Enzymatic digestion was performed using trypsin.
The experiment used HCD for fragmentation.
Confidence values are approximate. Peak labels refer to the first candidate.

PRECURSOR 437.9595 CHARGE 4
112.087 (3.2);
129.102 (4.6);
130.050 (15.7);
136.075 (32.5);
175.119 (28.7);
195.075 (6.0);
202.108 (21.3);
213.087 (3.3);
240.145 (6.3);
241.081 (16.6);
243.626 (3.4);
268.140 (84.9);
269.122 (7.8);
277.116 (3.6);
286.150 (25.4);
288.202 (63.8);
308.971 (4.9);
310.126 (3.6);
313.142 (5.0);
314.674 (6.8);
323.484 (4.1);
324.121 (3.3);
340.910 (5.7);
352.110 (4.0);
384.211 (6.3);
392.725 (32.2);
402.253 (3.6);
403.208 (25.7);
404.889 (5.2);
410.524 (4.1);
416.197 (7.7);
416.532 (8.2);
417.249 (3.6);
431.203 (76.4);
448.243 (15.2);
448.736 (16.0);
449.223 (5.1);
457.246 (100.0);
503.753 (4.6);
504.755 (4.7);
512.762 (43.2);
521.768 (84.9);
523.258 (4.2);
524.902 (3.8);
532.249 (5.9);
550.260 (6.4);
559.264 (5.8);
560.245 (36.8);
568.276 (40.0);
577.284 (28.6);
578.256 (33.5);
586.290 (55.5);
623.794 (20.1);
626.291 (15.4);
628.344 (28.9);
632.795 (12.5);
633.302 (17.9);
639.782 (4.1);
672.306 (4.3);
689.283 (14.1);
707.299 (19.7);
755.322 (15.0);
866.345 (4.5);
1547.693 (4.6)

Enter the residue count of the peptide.
13 residues in total.

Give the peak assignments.
y(7)++ 457.246
b(2)-H2O 268.140
y(8)++ 521.768
b(3)-H2O 431.203
y(2) 288.202
y(9)++ 586.290
y(8)-H2O++ 512.762
b(4)-H2O 560.245
b(4) 578.256
immonium Y 136.075
y(6)++ 392.725
y(5) 628.344
y(1) 175.119
y(9)-H2O++ 577.284
b(2) 286.150
b(5) 707.299
y(7)-NH3++ 448.736
y(7)-H2O++ 448.243
b(5)-H2O 689.283
b(2)-NH3 269.122
y(5)++ 314.674
a(4) 550.260
y(6)-NH3++ 384.211
y(3) 417.249
immonium R-NH3 112.087

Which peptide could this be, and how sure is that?
1. ERYEEEERPNEIR: almost certain

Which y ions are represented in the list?
y1, y2, y3, y5, y6, y7, y8 and y9.